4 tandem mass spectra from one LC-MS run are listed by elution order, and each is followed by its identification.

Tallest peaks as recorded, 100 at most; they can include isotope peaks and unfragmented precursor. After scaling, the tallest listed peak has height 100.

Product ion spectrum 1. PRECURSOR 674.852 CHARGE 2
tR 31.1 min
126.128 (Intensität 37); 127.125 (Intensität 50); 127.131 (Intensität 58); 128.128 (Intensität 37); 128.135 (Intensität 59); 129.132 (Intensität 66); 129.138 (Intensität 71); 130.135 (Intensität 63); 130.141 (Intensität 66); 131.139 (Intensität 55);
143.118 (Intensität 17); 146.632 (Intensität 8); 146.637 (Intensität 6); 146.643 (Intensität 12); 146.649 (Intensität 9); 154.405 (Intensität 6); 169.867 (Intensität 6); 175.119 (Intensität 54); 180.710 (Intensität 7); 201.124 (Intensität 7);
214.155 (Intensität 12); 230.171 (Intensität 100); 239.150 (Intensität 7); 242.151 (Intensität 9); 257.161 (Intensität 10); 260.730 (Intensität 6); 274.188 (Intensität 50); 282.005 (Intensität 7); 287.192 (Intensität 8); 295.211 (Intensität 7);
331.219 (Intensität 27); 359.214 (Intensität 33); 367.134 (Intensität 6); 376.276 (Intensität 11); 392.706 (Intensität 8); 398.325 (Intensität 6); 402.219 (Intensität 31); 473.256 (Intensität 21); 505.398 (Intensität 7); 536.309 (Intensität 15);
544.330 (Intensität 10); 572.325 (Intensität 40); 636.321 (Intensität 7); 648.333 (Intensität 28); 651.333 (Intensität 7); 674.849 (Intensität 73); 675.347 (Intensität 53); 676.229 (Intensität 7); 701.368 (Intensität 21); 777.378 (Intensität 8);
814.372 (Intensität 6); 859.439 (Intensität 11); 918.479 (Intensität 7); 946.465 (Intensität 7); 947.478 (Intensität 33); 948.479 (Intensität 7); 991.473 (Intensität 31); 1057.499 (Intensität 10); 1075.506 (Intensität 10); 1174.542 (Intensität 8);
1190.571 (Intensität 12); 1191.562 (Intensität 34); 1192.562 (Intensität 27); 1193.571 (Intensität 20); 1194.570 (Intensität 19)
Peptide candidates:
  [TMT6plex]-GDAVETGSEVR, probability 99%
Modifications: a TMT 6/10/11-plex tag on the N-terminus
Bonds covered: 9 of 10
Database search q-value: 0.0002
Species: Mus musculus
Neutral mass: 1347.689 Da
Explained peaks: 230.171 is tag ion; 674.849 is prec++; 129.138 is reporter; 129.132 is reporter; 130.141 is reporter; 130.135 is reporter; 128.135 is reporter; 127.131 is reporter; 131.139 is reporter; 175.119 is y1+; 675.347 is prec++ 13C; 274.188 is y2+; 127.125 is reporter; 572.325 is b4+; 128.128 is reporter; 126.128 is reporter; 947.478 is y9+; 402.219 is b2+; 648.333 is y6+; 473.256 is b3+; 701.368 is b5+; 859.439 is b7+; 544.330 is a4+; 1075.506 is b9+; 257.161 is y2-NH3+; 1057.499 is b9-H2O+; 777.378 is y7+; 287.192 is b1+; 948.479 is y9+ 13C; 918.479 is a8+; 946.465 is b8+

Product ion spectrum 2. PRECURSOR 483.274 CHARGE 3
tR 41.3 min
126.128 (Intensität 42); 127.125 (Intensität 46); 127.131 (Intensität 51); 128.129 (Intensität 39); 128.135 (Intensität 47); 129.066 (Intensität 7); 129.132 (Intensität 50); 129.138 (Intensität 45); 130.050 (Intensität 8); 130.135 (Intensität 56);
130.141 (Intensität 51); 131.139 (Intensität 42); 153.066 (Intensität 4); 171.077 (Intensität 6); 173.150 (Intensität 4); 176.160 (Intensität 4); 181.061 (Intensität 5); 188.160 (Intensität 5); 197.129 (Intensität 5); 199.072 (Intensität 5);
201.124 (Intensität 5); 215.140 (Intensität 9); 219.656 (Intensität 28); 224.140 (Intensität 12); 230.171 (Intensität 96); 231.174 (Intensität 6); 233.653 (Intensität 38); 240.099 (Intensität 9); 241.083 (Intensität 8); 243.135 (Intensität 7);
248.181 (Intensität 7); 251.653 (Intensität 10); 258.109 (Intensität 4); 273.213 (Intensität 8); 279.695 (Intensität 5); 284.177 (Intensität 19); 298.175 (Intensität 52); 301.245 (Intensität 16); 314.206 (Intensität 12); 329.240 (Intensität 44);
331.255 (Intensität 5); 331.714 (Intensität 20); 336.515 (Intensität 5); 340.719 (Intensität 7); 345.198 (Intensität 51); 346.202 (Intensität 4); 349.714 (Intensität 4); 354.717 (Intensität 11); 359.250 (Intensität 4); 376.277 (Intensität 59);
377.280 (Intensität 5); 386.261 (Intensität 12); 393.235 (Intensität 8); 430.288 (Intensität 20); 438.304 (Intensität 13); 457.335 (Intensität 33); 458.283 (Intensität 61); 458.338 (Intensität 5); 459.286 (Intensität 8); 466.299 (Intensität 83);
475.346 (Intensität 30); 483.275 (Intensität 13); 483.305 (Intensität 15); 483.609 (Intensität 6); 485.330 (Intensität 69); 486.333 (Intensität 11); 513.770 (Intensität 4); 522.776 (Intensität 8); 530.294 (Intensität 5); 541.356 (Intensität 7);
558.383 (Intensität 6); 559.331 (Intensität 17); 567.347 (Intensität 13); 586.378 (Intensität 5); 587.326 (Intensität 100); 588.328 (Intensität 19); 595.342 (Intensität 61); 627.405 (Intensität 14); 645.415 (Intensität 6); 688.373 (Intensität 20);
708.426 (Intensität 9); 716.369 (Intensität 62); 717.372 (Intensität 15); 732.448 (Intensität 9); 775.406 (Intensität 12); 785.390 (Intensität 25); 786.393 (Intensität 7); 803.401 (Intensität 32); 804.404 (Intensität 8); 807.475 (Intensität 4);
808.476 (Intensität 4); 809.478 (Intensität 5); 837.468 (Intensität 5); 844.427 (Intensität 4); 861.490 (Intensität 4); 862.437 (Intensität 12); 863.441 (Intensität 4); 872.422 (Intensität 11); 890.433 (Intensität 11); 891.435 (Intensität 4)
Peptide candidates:
  [TMT6plex]-VEEEQDLK[TMT6plex], probability 99%
Modifications: a TMT 6/10/11-plex tag on the N-terminus and a TMT 6/10/11-plex tag on K8
Bonds covered: 6 of 7
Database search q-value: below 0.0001
Species: Mus musculus
Neutral mass: 1446.800 Da
Explained peaks: 587.326 is b3+; 230.171 is tag ion; 716.369 is b4+; 458.283 is b2+; 376.277 is y1+; 130.135 is reporter; 130.141 is reporter; 127.131 is reporter; 129.132 is reporter; 128.135 is reporter; 127.125 is reporter; 129.138 is reporter; 329.240 is b1+; 126.128 is reporter; 131.139 is reporter; 128.129 is reporter; 688.373 is a4+; 430.288 is a2+; 588.328 is b3+ 13C; 559.331 is a3+; 301.245 is a1+; 717.372 is b4+ 13C; 483.275 is prec+++; 732.448 is y4+; 459.286 is b2+ 13C; 483.609 is prec+++ 13C; 231.174 is tag ion 13C; 377.280 is y1+ 13C; 586.378 is y3-H2O+; 359.250 is y1-NH3+; 861.490 is y5+; 844.427 is b5+

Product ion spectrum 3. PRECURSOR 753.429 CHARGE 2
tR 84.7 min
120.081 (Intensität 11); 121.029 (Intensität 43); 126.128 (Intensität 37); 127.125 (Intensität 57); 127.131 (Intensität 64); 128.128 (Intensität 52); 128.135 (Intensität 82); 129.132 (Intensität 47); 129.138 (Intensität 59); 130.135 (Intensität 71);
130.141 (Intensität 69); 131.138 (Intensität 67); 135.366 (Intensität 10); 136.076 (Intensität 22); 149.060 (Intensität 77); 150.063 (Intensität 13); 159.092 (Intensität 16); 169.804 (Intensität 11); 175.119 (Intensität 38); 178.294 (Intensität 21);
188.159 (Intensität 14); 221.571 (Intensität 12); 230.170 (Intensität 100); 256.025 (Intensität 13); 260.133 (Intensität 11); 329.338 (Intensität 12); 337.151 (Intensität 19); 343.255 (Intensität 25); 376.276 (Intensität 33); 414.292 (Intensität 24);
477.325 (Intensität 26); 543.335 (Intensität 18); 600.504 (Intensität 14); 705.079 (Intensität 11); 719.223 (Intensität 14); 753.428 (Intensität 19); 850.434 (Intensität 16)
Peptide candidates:
  [TMT6plex]-IAEIEEDTK[TMT6plex], probability 99%
Modifications: a TMT 6/10/11-plex tag on the N-terminus and a TMT 6/10/11-plex tag on K9
Bonds covered: 6 of 8
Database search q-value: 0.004
Species: Mus musculus
Neutral mass: 1504.843 Da
Explained peaks: 230.170 is tag ion; 128.135 is reporter; 130.135 is reporter; 130.141 is reporter; 131.138 is reporter; 127.131 is reporter; 129.138 is reporter; 127.125 is reporter; 128.128 is reporter; 129.132 is reporter; 126.128 is reporter; 376.276 is y1+; 477.325 is y2+; 343.255 is b1+; 414.292 is b2+; 753.428 is prec++; 543.335 is b3+; 850.434 is y5+

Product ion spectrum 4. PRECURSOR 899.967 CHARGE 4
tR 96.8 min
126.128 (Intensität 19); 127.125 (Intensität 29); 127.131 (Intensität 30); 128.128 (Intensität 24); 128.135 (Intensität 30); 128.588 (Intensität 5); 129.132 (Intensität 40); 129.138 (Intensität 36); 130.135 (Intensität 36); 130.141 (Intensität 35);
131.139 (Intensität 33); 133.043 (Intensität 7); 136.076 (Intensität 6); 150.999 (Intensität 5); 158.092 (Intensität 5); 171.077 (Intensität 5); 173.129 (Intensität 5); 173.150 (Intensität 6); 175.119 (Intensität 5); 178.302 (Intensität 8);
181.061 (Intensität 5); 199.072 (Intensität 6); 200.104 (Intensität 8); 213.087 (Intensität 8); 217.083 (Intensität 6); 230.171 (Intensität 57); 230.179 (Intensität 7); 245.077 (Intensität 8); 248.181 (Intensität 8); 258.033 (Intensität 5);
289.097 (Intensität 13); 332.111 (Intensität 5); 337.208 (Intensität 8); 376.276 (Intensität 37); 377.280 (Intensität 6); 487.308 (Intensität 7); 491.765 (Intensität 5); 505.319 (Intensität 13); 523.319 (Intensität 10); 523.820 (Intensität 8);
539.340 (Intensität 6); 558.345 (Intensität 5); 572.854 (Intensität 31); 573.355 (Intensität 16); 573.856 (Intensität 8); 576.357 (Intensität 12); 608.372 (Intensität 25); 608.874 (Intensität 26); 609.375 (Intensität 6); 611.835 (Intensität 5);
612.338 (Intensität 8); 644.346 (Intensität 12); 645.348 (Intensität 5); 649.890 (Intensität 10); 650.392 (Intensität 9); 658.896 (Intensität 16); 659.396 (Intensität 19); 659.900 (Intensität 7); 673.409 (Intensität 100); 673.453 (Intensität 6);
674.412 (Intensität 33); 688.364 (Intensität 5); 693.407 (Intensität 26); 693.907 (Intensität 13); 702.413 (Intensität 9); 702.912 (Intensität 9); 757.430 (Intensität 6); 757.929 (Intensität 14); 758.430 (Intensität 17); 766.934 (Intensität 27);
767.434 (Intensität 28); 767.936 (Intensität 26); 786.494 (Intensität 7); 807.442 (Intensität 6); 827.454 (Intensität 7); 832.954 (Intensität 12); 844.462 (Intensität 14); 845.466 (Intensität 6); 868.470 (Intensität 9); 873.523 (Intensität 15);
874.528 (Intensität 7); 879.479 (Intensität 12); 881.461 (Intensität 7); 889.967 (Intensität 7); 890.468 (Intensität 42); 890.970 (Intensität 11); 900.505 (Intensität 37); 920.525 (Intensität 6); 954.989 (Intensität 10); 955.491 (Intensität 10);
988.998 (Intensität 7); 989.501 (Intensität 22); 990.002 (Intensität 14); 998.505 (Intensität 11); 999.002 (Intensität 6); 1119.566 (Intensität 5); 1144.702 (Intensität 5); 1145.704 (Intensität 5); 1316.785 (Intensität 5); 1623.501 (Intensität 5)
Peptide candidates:
  [TMT6plex]-K[TMT6plex]VEETVATSEMDESLEC[Carbamidomethyl]AGAQSLPAEK[TMT6plex], probability 99%
Modifications: a TMT 6/10/11-plex tag on the N-terminus, a TMT 6/10/11-plex tag on K1, carbamidomethylation on C17 and a TMT 6/10/11-plex tag on K27
Bonds covered: 13 of 26
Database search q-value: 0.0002
Species: Mus musculus
Neutral mass: 3595.839 Da
Explained peaks: 673.409 is y4+; 230.171 is tag ion; 129.132 is reporter; 376.276 is y1+; 129.138 is reporter; 130.135 is reporter; 130.141 is reporter; 131.139 is reporter; 674.412 is y4+ 13C; 572.854 is b6++; 128.135 is reporter; 127.131 is reporter; 127.125 is reporter; 767.434 is b10++ 13C; 766.934 is b10++; 767.936 is b10++ 13C2; 608.874 is b7++ 13C; 693.407 is b9-H2O++; 608.372 is b7++; 128.128 is reporter; 989.501 is b14-NH3++; 126.128 is reporter; 659.396 is b8++ 13C; 758.430 is b10-H2O++ 13C; 658.896 is b8++; 573.355 is b6++ 13C; 873.523 is y6+; 757.929 is b10-H2O++; 990.002 is b14-NH3++ 13C; 693.907 is b9-H2O++ 13C; 505.319 is y2+; 289.097 is internal C[Carbamidomethyl]AG; 576.357 is y3+; 523.319 is b5++; 649.890 is b8-H2O++; 650.392 is b8-H2O++ 13C; 702.912 is b9++ 13C; 702.413 is b9++; 337.208 is y4++; 523.820 is b5++ 13C; 573.856 is b6++ 13C2; 200.104 is internal AQ; 245.077 is internal DE; 133.043 is C(cam) immonium; 659.900 is b8++ 13C2; 889.967 is b12++; 487.308 is y2-H2O+; 874.528 is y6+ 13C; 786.494 is y5+; 988.998 is b14-H2O++; 881.461 is b12-NH3++; 217.083 is internal SE; 377.280 is y1+ 13C; 609.375 is b7++ 13C2; 199.072 is internal SE-H2O; 1144.702 is b6+; 1145.704 is b6+ 13C; 1316.785 is b8+; 332.111 is internal DES; 558.345 is y3-H2O+
Probable co-eluting peptide: [TMT6plex]-EGLDISHLQGQEELLSSQEK[TMT6plex], 3+, precursor 900.15. Ions: 644.346 is b4+; 757.430 is b5+; 807.442 is y5+; 844.462 is b6+; 920.525 is y6+

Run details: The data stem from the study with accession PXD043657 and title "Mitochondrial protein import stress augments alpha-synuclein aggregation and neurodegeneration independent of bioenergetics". Origin (species): Mus musculus. The sample: material: spinal cord, Triton X-100 insoluble fraction; extract: 0.5% Triton X-100 insoluble fraction. Protease: trypsin. The mass spectrometer was Orbitrap Fusion Lumos.